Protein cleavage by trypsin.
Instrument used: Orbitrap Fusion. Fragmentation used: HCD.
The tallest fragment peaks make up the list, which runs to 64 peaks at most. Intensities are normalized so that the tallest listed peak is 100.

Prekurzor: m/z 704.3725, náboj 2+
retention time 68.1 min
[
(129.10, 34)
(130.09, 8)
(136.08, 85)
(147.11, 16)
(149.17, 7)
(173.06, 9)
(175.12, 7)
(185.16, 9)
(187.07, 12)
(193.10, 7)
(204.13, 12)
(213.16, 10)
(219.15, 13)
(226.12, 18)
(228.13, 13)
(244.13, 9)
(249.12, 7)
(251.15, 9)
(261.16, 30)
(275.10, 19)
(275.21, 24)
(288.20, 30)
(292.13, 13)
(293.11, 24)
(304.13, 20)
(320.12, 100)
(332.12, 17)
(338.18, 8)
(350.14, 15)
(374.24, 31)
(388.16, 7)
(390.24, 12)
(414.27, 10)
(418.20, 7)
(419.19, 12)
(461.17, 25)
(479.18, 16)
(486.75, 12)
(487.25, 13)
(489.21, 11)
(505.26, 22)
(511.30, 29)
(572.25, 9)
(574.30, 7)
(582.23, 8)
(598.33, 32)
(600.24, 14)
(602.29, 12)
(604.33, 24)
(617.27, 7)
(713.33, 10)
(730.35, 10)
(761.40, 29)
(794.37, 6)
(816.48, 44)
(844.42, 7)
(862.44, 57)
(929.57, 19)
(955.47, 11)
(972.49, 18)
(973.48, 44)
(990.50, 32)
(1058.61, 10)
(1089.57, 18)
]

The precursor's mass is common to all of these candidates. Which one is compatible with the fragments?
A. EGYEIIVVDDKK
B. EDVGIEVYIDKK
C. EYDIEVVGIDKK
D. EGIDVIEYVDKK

A, EGYEIIVVDDKK. Matches among the b and y ions: 11 for A, 3 for B, 4 for C and 4 for D.

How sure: very strong
Identified fragments: {"imm. Y": 136.08, "y7": 816.48, "y1-H2O": 129.10, "b4-H2O": 461.17, "y2": 275.21, "y5": 604.33, "y4": 505.26, "y8": 929.57, "b3-H2O": 332.12, "y1": 147.11, "b4": 479.18, "b3": 350.14, "b2": 187.07, "y3": 390.24, "y9": 1058.61, "y1-NH3": 130.09}
Probably co-isolated: DGFVQTYSHLGGK [z=2] - b2 173.06, y2 204.13, y3 261.16, b3 320.12, y4 374.24, b4 419.19, y5 511.30, y6 598.33, y7 761.40, y8 862.44, y9 990.50, y10 1089.57